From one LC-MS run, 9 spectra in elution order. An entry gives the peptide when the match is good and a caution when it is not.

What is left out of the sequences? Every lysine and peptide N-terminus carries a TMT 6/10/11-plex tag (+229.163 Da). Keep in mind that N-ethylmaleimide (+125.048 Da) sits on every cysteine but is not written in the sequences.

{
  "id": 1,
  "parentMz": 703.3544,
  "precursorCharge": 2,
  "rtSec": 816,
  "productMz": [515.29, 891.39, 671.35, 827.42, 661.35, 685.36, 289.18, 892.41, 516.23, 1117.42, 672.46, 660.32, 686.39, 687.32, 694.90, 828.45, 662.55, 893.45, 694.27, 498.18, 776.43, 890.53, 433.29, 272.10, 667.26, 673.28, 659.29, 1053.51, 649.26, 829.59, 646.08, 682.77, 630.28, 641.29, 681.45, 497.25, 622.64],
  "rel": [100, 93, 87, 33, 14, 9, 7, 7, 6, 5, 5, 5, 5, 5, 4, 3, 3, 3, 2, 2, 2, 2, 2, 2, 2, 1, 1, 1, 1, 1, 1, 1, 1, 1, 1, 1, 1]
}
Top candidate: NM[Oxidation]TLADPENR
Confidence in the match: 0.90
Identified fragments: y4 515.29 | b6 891.39 | y2 289.18 | b6 isotope 892.41 | y4 isotope 516.23 | b8 1117.42 | b4-H2O 687.32 | prec-H2O^2+ 694.27 | y4-NH3 498.18 | b5 776.43

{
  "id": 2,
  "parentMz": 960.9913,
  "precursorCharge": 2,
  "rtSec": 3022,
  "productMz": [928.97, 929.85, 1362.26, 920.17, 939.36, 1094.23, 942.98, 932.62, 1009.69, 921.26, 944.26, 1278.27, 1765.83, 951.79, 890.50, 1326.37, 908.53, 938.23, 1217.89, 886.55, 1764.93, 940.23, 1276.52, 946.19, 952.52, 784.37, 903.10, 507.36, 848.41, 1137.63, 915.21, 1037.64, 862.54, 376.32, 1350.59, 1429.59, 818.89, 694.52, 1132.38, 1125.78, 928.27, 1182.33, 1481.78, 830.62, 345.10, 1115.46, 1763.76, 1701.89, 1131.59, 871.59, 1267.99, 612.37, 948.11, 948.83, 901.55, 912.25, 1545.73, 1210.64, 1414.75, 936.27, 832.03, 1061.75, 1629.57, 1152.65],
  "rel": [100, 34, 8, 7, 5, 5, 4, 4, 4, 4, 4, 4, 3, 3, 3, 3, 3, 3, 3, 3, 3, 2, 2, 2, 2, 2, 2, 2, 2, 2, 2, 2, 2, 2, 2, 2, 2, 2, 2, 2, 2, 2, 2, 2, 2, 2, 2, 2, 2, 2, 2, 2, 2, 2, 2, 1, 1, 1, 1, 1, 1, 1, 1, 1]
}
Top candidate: DM[Oxidation]YEQFQNIMK
Confidence in the match: 0.90
Identified fragments: y6 1009.69 | b4 784.37 | y2 507.36

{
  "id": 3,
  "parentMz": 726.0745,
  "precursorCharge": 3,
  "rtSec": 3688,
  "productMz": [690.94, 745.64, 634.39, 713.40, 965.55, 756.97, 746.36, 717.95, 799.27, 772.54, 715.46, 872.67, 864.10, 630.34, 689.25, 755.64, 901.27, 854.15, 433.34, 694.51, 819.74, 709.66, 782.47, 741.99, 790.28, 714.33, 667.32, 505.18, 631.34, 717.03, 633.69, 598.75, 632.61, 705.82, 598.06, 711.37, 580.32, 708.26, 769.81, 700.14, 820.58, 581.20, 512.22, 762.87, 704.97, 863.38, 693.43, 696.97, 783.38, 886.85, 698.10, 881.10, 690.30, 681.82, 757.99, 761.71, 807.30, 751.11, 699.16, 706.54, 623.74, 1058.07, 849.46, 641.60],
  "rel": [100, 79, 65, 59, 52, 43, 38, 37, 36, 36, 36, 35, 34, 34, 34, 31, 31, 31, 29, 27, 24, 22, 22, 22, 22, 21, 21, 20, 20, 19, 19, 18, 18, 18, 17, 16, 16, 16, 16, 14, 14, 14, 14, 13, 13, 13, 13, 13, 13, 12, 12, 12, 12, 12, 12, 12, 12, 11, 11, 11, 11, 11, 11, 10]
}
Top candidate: IHSVDLQATSLDSFGK
Confidence in the match: 0.60
Could also be: QFGAQVHRRSSETSK (confidence 0.05); other (confidence 0.35)
Identified fragments for the first candidate: b13^2+ 799.27 | b14^2+ 872.67 | b12^2+ 755.64 | b15^2+ 901.27 | y2 433.34 | y5 782.47 | y4 667.32 | b9^2+ 598.06 | y3 580.32 | y5 isotope 783.38 | b10^2+ 641.60

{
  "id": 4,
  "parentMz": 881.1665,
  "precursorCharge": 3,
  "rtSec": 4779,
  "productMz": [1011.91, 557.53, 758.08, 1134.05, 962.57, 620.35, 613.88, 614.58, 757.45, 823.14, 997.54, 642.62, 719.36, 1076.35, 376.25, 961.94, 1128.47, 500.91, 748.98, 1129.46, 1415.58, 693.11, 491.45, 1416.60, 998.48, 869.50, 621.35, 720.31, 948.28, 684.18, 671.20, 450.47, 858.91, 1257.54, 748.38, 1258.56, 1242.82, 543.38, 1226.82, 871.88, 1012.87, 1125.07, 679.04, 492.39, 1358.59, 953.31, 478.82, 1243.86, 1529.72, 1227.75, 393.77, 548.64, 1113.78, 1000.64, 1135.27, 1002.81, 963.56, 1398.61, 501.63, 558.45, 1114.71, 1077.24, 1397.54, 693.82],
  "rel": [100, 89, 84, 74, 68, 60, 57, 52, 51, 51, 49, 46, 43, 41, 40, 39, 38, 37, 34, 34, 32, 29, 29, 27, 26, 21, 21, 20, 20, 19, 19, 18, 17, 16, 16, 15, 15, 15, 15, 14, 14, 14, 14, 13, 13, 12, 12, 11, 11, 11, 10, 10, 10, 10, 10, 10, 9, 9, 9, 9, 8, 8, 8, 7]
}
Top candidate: KAQLTLLGTEMDYVEDK
Confidence in the match: 0.99
Identified fragments: b14^2+ 1011.91 | b6^2+ 557.53 | b16^2+ 1134.05 | y3 620.35 | b7^2+ 613.88 | b10^2+ 757.45 | b11^2+ 823.14 | y6 997.54 | b8^2+ 642.62 | y4 719.36 | b15^2+ 1076.35 | y1 376.25 | b13^2+ 961.94 | y7 1128.47 | b5^2+ 500.91 | y7 isotope 1129.46 | y10 1415.58 | b9^2+ 693.11 | y2 491.45 | y10 isotope 1416.60 | y6 isotope 998.48 | y3 isotope 621.35 | y4 isotope 720.31 | b9-H2O^2+ 684.18 | b4^2+ 450.47 | y8 1257.54 | y8 isotope 1258.56 | b7 1226.82 | y9 1358.59 | b7 isotope 1227.75 | b3^2+ 393.77 | b6 1113.78 | b5 1000.64 | b14-H2O^2+ 1002.81 | y10-NH3 1398.61 | b6 isotope 1114.71 | y10-H2O 1397.54

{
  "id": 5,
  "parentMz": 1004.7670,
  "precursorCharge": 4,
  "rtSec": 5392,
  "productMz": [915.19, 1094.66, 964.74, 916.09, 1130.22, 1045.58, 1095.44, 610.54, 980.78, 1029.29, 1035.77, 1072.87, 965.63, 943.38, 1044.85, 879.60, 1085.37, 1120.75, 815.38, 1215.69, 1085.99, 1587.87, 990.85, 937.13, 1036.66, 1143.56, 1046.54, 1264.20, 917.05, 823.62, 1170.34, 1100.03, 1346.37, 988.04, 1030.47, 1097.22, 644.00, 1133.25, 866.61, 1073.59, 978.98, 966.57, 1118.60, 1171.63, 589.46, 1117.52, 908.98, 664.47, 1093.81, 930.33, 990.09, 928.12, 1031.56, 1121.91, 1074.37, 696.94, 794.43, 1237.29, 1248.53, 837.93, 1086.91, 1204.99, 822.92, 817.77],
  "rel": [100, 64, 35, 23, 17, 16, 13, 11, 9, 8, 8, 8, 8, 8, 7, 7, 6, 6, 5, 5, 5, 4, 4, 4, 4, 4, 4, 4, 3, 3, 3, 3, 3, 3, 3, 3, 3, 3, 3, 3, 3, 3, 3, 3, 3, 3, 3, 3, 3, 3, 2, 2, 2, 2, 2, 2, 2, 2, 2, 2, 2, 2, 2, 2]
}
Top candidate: ASNSPEQSSCLEGLDSEVPGPTEDLKTDLGK
Confidence in the match: 0.90
Identified fragments: y13^2+ 915.19 | b18^2+ 1094.66 | y14^2+ 964.74 | y17^2+ 1130.22 | b16^2+ 980.78 | y15^2+ 1029.29 | b17-H2O^2+ 1035.77 | y16^2+ 1072.87 | b7 943.38 | b6 815.38 | b12 1587.87 | b20^2+ 1171.63 | b4 589.46 | b9 1117.52

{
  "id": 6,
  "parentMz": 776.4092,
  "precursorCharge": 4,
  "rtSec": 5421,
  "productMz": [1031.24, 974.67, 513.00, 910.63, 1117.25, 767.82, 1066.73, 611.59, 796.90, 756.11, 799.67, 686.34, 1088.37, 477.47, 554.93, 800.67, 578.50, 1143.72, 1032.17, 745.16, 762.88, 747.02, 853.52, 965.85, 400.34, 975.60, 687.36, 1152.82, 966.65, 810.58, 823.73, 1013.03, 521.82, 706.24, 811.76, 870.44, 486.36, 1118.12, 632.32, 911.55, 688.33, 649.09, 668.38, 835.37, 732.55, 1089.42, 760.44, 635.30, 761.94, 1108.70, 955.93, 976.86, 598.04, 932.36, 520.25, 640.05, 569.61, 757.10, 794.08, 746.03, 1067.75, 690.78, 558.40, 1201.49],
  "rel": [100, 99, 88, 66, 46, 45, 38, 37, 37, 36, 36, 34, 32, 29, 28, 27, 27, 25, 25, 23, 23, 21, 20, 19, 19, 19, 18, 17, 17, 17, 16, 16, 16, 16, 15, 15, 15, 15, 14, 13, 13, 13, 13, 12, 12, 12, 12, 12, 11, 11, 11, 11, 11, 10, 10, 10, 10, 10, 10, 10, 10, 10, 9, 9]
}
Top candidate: AQEQLATALQNLEEAEKAADESER
Confidence in the match: 0.99
Identified fragments: y16^2+ 1031.24 | y15^2+ 974.67 | y14^2+ 910.63 | y18^2+ 1117.25 | y17^2+ 1066.73 | y12^2+ 796.90 | b12^2+ 756.11 | b5 799.67 | b4 686.34 | y13^2+ or b6-NH3 853.52 | b4 isotope 687.36 | y19^2+ 1152.82 | y6 706.24 | b6 870.44 | y11^2+ 732.55 | y5 635.30 | y4 520.25 | b3 558.40

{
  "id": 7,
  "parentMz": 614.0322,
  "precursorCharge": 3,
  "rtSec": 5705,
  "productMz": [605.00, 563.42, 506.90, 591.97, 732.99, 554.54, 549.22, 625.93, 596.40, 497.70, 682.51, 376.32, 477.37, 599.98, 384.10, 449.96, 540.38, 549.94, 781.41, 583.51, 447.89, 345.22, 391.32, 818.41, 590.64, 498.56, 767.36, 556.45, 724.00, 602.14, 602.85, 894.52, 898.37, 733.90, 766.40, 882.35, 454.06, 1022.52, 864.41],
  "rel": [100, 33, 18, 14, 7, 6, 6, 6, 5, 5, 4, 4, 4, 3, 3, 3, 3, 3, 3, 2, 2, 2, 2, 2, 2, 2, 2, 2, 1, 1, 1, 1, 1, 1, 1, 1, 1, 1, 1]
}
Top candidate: LNPQVLQCLTK
Confidence in the match: 0.90
Identified fragments: b10^2+ 732.99 | b3 554.54 | b8^2+ 625.93 | y1 376.32 | y2 477.37 | b5 781.41 | b6^2+ 447.89 | b5^2+ 391.32

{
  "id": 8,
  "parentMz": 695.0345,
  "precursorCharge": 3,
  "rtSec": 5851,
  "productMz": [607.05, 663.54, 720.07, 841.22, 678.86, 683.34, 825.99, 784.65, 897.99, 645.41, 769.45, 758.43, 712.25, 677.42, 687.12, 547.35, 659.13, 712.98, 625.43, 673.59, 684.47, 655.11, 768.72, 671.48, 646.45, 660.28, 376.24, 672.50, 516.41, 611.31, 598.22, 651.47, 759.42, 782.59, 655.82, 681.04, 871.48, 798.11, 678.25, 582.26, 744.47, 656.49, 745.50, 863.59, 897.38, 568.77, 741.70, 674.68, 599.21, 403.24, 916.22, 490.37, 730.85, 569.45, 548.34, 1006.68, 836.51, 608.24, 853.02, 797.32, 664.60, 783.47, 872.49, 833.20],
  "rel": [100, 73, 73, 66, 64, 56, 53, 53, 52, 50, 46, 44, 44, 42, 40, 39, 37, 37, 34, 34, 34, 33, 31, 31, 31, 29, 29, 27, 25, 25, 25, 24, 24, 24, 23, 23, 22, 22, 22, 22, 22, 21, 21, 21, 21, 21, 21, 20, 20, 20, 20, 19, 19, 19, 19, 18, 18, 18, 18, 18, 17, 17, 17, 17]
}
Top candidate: GEESTTTNYLIELIDR
Confidence in the match: 0.90
Identified fragments: b9^2+ 607.05 | b10^2+ 663.54 | b11^2+ 720.07 | b13^2+ 841.22 | b12^2+ 784.65 | y5 645.41 | y6 758.43 | y10^2+ 625.43 | y4 516.41 | y6 isotope 759.42 | y7 871.48 | b14^2+ 897.38 | y3 403.24

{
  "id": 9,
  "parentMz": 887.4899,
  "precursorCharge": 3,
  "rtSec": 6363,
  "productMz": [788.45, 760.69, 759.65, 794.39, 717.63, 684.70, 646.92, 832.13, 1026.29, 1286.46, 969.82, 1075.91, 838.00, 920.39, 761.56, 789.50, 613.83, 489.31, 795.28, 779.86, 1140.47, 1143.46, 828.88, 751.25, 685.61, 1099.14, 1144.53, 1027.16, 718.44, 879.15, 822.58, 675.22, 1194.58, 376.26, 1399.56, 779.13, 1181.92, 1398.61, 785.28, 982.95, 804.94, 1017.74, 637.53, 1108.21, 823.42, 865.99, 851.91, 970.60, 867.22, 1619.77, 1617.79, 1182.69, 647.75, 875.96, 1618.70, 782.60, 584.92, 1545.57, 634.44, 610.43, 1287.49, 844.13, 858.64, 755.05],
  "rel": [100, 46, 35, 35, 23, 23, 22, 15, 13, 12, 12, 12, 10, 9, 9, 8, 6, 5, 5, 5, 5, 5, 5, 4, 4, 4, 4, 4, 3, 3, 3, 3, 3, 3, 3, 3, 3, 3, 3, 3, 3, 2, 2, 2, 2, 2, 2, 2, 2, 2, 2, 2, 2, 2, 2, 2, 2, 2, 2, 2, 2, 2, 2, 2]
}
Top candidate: VTLMNGALMKPSHVIVETMM
Confidence in the match: 0.90
Identified fragments: b5 788.45 | b17^3+ 760.69 | b10^2+ 759.65 | b18^3+ 794.39 | b16^3+ 717.63 | b15^3+ 684.70 | b14^3+ 646.92 | b19-H2O^3+ or b19-NH3^3+ 832.13 | b15^2+ 1026.29 | b14^2+ 969.82 | b16^2+ 1075.91 | b19^3+ 838.00 | b13^2+ 920.39 | b5 isotope 789.50 | y10 1143.46 | y10 isotope 1144.53 | y7 822.58 | y5 610.43

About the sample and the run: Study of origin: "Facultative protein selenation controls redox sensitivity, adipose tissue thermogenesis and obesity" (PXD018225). The sample was obtained from Mus musculus. Tissue homogenized with TCEP and iodoacetamide or NEM alkylation, LysC/trypsin digestion, C18 SPE; nanoLC C18 180 min gradient, data-dependent MS/MS on Orbitrap (Fusion/Velos), some experiments with TMT SPS-MS3 quantitation. The peptides result from digestion with trypsin. For these measurements the instrument was LTQ Orbitrap Velos and fragmentation was done by CID. Expect fragment mass errors of up to 0.5 m/z.